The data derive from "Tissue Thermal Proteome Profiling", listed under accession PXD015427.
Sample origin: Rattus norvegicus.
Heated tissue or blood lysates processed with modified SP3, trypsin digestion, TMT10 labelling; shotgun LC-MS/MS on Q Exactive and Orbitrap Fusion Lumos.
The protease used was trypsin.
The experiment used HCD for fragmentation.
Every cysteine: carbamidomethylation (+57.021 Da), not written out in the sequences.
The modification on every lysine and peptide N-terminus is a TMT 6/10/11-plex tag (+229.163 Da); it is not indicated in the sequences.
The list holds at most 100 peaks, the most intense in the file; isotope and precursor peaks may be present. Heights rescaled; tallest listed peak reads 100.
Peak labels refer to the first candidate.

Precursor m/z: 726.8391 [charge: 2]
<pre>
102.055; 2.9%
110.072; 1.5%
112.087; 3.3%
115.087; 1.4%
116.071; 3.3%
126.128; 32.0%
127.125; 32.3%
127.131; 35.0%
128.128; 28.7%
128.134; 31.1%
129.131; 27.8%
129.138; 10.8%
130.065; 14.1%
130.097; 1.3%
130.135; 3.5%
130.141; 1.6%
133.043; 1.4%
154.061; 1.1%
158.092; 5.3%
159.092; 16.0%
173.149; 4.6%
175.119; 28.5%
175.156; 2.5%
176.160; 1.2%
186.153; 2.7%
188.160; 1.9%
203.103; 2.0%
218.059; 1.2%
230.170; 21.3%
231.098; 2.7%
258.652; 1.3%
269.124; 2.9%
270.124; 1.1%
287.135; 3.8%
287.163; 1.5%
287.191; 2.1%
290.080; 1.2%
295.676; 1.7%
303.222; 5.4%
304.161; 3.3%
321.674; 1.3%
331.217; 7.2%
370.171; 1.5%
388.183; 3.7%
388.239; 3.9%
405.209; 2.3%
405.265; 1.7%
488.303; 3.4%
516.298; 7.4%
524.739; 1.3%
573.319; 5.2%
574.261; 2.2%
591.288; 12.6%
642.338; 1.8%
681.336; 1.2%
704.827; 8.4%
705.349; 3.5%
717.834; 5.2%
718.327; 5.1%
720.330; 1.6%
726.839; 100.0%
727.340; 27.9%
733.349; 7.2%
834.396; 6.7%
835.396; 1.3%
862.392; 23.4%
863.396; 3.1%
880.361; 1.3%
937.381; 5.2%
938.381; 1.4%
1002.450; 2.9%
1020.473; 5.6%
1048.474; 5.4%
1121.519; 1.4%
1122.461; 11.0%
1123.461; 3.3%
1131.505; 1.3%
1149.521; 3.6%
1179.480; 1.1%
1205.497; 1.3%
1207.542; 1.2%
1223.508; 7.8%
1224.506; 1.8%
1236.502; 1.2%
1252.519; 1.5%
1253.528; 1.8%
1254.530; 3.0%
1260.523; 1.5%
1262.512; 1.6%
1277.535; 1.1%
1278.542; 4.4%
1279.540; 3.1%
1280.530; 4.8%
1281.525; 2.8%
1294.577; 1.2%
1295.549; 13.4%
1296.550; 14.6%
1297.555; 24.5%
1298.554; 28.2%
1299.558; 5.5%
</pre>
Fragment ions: 102.055: imm. E, 112.087: imm. R-NH3, 126.128: reporter ion, 127.125: reporter ion, 127.131: reporter ion, 128.128: reporter ion, 128.134: reporter ion, 129.131: reporter ion, 129.138: reporter ion, 130.135: reporter ion, 130.141: reporter ion, 133.043: imm. C(cam), 158.092: y1-NH3, 159.092: imm. W, 175.119: y1, 203.103: int TE-CO, 218.059: int GC, 230.170: intact tag, 231.098: int TE, 287.135: y2-NH3, 290.080: int CE, 303.222: a1, 304.161: y2, 331.217: b1, 388.183: y3-NH3, 388.239: b2, 405.209: y3, 488.303: a3, 516.298: b3, 573.319: b4, 574.261: y4-NH3, 591.288: y4, 705.349: a5, 717.834: p-H2O 2+, 718.327: p-NH3 2+, 720.330: y5, 726.839: p 2+, 727.340: p 2+ isotope, 733.349: b5, 834.396: a6, 835.396: a6 isotope, 862.392: b6, 863.396: b6 isotope, 880.361: y6, 937.381: y7, 938.381: y7 isotope, 1020.473: a7, 1048.474: b7, 1121.519: a8, 1122.461: y9, 1123.461: y9 isotope, 1131.505: b8-H2O, 1149.521: b8
First choice: TGQGCEWTER, near certain, 99%
Calculated mass: 1451.6666 Da
Precursor error: -2.0 ppm
Share of listed intensity explained: 75%
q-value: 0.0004
Stretches of unproven order: none